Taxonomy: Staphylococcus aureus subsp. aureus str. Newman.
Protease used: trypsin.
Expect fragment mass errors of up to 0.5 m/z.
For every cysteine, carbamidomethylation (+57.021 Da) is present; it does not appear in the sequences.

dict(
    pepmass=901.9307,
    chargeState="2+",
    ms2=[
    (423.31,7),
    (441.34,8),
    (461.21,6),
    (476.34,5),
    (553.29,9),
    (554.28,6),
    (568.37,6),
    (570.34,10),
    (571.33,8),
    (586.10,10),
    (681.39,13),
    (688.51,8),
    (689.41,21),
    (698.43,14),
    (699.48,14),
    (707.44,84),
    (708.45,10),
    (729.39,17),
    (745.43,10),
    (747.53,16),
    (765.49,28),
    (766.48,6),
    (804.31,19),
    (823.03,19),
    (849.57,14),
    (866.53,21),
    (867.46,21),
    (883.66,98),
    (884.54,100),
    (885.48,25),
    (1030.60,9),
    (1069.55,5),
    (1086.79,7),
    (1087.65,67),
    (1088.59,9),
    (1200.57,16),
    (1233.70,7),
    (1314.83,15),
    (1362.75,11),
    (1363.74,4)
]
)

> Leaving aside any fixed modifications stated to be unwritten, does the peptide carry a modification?
Yes, as follows: a heavy SILAC label on K17.

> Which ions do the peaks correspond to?
m/z 441.34: y4
m/z 570.34: y5 +E
m/z 707.44: y6 +H
m/z 804.31: y7 +P
m/z 1030.60: y9 +EP
m/z 1087.65: y10 +G
m/z 1200.57: y11 +L
m/z 1314.83: y12 +N
m/z 823.03: y15^2 +GSW
m/z 1233.70: b12
m/z 1362.75: b13 +E
m/z 423.31: y4-H2O
m/z 553.29: y5-NH3
m/z 689.41: y6-H2O
m/z 1069.55: y10-H2O
m/z 698.43: b7-H2O
m/z 461.21: a5
m/z 688.51: a7
m/z 745.43: a8
m/z 884.54: b9-H2O or y8-NH3
m/z 708.45: y6 isotope
m/z 1088.59: y10 isotope
m/z 1363.74: b13 isotope

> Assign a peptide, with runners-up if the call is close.
GTGSWNLGEPPHEGTQK(+8.01)
Certainty: secure

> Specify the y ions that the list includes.
y4, y5, y6, y7, y9, y10, y11, y12 and y15.

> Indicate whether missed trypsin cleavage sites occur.
None were missed.

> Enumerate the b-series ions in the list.
b12 and b13.